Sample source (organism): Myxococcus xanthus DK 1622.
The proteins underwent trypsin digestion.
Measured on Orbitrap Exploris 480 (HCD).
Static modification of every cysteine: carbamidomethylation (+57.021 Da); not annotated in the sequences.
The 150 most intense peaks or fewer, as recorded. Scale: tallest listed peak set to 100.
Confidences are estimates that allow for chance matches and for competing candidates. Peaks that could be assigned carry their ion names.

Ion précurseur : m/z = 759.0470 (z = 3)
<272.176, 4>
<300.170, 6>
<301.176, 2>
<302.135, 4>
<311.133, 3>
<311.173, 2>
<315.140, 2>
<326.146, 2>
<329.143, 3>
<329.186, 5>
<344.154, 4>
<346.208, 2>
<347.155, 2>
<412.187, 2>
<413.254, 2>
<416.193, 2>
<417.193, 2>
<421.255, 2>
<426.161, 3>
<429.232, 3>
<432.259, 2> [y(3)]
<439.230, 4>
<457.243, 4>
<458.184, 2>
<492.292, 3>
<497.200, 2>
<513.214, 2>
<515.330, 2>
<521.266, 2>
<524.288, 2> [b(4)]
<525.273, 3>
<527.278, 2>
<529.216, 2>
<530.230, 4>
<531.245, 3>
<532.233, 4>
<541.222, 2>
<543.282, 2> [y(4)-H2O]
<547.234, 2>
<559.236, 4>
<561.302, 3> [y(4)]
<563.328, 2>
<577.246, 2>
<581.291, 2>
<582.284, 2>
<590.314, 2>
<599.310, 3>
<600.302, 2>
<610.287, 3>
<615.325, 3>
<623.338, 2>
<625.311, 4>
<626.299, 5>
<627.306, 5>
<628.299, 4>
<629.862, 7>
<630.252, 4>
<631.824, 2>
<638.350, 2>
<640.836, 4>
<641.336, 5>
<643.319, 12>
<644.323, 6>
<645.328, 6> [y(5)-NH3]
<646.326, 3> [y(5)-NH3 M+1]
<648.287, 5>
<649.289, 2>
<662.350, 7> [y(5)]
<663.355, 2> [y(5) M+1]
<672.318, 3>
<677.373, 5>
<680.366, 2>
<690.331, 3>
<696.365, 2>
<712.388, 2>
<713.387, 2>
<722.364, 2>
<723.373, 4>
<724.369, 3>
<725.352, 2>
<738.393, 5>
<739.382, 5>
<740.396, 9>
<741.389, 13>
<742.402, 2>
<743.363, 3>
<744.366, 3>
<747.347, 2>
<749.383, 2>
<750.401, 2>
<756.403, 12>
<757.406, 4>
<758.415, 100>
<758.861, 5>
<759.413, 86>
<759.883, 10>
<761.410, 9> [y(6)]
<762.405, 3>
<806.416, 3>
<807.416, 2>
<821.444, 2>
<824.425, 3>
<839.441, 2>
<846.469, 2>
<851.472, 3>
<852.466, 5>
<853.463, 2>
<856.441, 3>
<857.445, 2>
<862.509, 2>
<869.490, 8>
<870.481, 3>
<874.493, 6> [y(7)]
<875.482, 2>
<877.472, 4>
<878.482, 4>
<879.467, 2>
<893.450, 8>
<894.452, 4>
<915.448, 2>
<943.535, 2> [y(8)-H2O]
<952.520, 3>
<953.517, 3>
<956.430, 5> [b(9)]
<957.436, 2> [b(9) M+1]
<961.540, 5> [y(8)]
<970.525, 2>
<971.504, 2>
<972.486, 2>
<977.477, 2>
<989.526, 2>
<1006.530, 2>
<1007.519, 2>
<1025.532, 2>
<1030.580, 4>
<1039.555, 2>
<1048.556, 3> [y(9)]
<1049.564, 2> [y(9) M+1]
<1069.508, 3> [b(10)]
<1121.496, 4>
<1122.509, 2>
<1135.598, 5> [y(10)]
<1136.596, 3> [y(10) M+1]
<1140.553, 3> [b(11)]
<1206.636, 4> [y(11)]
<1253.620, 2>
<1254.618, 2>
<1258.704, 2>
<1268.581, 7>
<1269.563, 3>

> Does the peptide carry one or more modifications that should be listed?
No, none.

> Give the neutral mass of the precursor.
2274.119 Da [(m/z − 1.00728) × 3].

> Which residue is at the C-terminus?
It is lysine (K).

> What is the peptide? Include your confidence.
{"FKTFGCGSAIASSSLVTEWVK": 0.90}